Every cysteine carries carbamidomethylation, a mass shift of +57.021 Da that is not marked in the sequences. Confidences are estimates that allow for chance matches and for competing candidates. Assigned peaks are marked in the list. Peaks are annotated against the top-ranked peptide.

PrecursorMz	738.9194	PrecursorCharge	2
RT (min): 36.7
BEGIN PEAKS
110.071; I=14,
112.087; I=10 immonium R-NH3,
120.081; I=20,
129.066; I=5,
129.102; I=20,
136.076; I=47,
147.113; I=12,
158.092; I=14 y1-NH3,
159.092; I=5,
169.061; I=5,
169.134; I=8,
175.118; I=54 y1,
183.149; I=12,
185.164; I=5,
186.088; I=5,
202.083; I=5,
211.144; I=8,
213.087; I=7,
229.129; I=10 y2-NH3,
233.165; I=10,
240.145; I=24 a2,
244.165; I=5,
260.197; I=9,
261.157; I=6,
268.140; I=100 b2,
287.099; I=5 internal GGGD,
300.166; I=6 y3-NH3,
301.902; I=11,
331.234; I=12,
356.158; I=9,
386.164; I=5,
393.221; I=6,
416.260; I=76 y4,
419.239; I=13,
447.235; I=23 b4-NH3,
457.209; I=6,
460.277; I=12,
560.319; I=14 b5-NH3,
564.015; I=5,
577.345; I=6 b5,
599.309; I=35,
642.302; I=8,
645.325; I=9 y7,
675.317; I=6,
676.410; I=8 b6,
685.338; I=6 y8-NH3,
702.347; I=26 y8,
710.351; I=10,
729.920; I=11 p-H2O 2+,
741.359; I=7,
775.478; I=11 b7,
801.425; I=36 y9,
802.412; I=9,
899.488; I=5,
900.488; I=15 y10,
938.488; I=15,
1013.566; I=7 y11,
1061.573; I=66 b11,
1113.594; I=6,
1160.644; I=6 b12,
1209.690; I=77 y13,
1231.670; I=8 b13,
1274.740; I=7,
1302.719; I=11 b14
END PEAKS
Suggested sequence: (-17.03)-QRPVLVVGGGDVAAR
Match probability: 0.99
Mods: cyclisation to pyroglutamate on the N-terminus; Residues the ladder does not order: Q1-R2, P3-V4, G9-D11

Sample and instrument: The proteins were cleaved with trypsin. Setup: Q Exactive, HCD.